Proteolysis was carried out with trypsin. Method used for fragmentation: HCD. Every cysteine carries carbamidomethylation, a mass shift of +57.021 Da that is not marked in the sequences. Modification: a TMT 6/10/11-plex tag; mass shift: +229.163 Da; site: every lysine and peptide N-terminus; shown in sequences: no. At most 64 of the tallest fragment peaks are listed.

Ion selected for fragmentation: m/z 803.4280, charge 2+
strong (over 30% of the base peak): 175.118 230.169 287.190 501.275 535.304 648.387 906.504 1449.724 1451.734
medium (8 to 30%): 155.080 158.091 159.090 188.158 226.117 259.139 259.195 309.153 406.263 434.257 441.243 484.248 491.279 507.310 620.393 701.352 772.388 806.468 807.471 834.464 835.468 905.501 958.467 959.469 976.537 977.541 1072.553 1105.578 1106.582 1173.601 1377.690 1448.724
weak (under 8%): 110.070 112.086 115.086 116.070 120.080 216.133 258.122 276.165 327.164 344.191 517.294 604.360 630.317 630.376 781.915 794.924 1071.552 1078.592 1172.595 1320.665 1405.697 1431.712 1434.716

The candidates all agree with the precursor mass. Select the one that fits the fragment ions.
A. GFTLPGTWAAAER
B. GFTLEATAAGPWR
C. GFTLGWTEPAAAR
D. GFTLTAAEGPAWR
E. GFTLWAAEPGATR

Option E. The b and y ions that match come to 8 for A, 8 for B, 8 for C, 8 for D and 17 for E.

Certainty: near certain, 99%
Explained peaks:
| m/z | ion |
|---|---|
| 112.086 | Imm-R-NH3 |
| 120.080 | Imm-F |
| 155.080 | int. PG |
| 158.091 | y1-NH3 |
| 159.090 | Imm-W |
| 175.118 | y1 |
| 226.117 | int. PGA |
| 230.169 | tag ion |
| 258.122 | int. WA |
| 259.139 | y2-NH3 |
| 259.195 | a1 |
| 276.165 | y2 |
| 287.190 | b1 |
| 327.164 | int. PGAT |
| 406.263 | a2 |
| 434.257 | b2 |
| 484.248 | y5-NH3 |
| 501.275 | y5 |
| 507.310 | a3 |
| 517.294 | b3-H2O |
| 535.304 | b3 |
| 620.393 | a4 |
| 630.317 | y6 |
| 630.376 | b4-H2O |
| 648.387 | b4 |
| 701.352 | y7 |
| 772.388 | y8 |
| 806.468 | a5 |
| 834.464 | b5 |
| 835.468 | b5 13C |
| 905.501 | b6 |
| 958.467 | y9 |
| 959.469 | y9 13C |
| 976.537 | b7 |
| 1071.552 | y10 |
| 1105.578 | b8 |
| 1172.595 | y11 |